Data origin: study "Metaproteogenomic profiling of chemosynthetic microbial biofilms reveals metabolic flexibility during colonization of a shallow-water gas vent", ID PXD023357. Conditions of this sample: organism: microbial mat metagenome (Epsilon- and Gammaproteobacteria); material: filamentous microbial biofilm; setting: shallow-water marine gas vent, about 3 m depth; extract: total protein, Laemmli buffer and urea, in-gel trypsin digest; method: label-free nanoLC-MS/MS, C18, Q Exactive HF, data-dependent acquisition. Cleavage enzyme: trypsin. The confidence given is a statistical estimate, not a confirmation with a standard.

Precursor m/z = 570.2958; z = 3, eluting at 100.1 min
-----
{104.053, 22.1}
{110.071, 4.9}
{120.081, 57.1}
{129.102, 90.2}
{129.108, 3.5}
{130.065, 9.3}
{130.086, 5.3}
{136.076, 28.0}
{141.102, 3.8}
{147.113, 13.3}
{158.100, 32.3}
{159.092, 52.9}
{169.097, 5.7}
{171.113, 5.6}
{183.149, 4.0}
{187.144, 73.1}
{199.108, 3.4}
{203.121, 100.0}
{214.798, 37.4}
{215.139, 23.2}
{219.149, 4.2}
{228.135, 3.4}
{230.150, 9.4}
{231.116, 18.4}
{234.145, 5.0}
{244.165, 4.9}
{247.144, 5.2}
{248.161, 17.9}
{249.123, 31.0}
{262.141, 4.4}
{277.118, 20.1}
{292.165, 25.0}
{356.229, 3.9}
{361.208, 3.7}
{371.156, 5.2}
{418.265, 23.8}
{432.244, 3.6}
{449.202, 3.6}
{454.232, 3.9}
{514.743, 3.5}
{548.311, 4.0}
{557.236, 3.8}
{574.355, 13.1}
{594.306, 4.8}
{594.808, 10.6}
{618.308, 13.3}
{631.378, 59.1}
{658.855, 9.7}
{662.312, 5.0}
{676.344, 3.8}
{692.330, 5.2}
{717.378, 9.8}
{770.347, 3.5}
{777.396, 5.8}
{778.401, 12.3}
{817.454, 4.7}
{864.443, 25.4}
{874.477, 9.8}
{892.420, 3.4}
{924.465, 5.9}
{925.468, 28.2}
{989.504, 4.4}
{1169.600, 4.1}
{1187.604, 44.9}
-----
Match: MVYKPTDGWGGVGLTK [very strong, 99%]
Molecular formula: C78H121N19O22S; Intensity explained: 63%; Bond coverage: 10 of 15; Neutral mass: 1707.866 Da
Marked peaks: 147.11 = y1; 248.16 = y2; 418.27 = y4; 574.36 = y6; 631.38 = y7; 817.45 = y8; 874.48 = y9; 989.50 = y10; 1187.60 = y12; 594.31 = y12²⁺; 231.12 = b2; 892.42 = b8; 129.10 = y1-H2O; 130.09 = y1-NH3; 230.15 = y2-H2O; 1169.60 = y12-H2O; 203.12 = a2; 171.11 = int(GL); 187.14 = int(LT-CO); 199.11 = int(PT); 215.14 = int(LT); 292.17 = int(YK); 371.16 = int(PTDG); 557.24 = int(PTDGW); 104.05 = imm. M; 136.08 = imm. Y; 159.09 = imm. W